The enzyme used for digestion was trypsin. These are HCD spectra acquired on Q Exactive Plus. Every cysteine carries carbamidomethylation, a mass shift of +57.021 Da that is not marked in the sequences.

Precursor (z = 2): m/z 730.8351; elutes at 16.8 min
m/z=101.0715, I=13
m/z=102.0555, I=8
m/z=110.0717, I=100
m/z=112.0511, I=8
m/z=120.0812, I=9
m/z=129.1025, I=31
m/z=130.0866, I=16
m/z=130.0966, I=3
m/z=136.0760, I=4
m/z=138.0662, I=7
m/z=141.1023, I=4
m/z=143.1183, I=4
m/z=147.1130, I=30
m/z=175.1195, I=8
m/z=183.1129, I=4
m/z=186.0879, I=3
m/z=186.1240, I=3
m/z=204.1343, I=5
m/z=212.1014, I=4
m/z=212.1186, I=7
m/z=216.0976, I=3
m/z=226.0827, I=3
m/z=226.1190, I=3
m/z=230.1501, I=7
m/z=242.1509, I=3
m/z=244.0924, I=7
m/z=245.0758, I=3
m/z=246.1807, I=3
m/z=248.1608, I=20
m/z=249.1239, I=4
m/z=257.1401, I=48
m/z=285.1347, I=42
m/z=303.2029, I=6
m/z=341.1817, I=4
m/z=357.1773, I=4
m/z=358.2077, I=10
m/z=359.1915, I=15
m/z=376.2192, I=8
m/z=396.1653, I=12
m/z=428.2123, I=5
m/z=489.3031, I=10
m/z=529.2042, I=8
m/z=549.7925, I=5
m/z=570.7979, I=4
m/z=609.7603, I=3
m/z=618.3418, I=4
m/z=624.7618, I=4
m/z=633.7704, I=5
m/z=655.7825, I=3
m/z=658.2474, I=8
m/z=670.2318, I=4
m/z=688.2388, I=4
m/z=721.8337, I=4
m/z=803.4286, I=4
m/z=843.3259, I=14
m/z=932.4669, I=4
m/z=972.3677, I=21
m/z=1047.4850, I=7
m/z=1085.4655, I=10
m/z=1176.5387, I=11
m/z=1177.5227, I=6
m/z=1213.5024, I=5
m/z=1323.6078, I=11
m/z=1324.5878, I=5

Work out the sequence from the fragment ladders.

The 2+ precursor at m/z 730.8351 corresponds to a neutral mass of 1459.656 Da.

y ladder (C-terminus first), start = water + proton (19.018):
y1 147.1130: +128.0952 = K
y2 248.1608: +101.0478 = T
y3 376.2192: +128.0584 = Q
y4 489.3031: +113.0839 = L/I
y5 618.3418: +129.0387 = E
y7 803.4286: +185.0868 = possibly A + N, or G + Q
y8 932.4669: +129.0383 = E
y10 1176.5387: +244.0718 = possibly D + E, or M(+15.99) + P
y11 1323.6078: +147.0691 = F
MH+ minus the last y ion: 137.06 = H

b ladder from the N-terminus, baseline proton = 1.007:
b2 285.1347: +284.1274 = possibly F + H
b4 529.2042: +244.0695 = possibly D + E, or M(+15.99) + P
b5 658.2474: +129.0432 = E
b7 843.3259: +185.0785 = possibly A + N, or G + Q
b8 972.3677: +129.0418 = E
b10 1213.5024: +241.1347 = possibly L/I + Q
Step from the final b ion to the whole peptide (MH+ - H2O): 229.15 = possibly K + T

What the steps support is HF(244.0695 Da)E(185.0785 Da)ELQTK; they leave the rest open. Any L could be I.

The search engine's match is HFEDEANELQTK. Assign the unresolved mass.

ED accounts for the 244.0695 gap (calc. 244.070).
AN accounts for the 185.0785 gap (calc. 185.080).
Peptide mass: 1459.658 Da (calculated).

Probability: 99%
Peaks accounted for: 101.0715 -> immonium Q; 102.0555 -> immonium E; 110.0717 -> immonium H; 120.0812 -> immonium F; 129.1025 -> y1-H2O; 130.0866 -> y1-NH3; 147.1130 -> y1; 186.0879 -> internal AN; 216.0976 -> internal NE-CO; 226.0827 -> internal NE-H2O; 230.1501 -> y2-H2O; 242.1509 -> internal LQ; 244.0924 -> internal NE; 245.0758 -> internal ED; 248.1608 -> y2; 257.1401 -> a2; 285.1347 -> b2; 357.1773 -> internal NEL; 358.2077 -> y3-H2O; 359.1915 -> y3-NH3; 376.2192 -> y3; 396.1653 -> b3-H2O; 428.2123 -> internal ANEL; 489.3031 -> y4; 529.2042 -> b4; 618.3418 -> y5; 658.2474 -> b5; 721.8337 -> prec-H2O 2+; 803.4286 -> y7; 843.3259 -> b7; 932.4669 -> y8; 972.3677 -> b8; 1176.5387 -> y10; 1213.5024 -> b10; 1323.6078 -> y11